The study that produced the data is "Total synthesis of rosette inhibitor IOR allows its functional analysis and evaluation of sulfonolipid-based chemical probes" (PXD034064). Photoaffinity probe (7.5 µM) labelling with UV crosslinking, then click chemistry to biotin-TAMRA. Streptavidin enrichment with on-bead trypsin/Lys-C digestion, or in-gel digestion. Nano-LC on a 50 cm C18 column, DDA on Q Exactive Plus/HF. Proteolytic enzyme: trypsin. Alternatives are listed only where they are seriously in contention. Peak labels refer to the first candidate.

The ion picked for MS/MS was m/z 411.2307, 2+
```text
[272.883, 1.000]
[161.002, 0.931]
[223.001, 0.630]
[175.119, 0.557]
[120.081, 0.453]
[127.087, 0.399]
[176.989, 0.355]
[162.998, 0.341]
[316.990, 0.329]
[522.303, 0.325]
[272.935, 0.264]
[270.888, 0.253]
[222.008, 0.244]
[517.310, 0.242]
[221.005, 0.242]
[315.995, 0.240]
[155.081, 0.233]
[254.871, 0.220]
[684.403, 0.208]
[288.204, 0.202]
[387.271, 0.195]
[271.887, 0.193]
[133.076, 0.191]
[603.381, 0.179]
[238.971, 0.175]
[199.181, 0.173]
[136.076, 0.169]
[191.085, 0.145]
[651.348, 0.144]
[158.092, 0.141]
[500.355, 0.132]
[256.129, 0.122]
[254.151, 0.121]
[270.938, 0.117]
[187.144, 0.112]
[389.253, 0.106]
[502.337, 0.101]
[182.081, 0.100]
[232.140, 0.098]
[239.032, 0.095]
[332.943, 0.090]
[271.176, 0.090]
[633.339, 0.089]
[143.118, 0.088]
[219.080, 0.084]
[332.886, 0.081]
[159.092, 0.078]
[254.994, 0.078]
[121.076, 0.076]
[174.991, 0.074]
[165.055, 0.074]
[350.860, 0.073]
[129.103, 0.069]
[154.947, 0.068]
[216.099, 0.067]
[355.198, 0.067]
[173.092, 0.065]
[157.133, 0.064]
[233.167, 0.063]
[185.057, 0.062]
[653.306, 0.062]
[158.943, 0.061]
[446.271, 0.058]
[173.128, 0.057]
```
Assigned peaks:
  175.119 y1
  288.204 y2
  389.253 y3
  502.337 y4
  603.381 y5
  219.080 b2
  158.092 y1-NH3
  271.176 y2-NH3
  155.081 b2-CH4SO
  256.129 b3-CH4SO
  191.085 a2
Leading candidate: M(+15.99)ATLTLR
Reliability: 60%
Other possibilities: DGFITLR 25%
Observed mass: 820.447 Da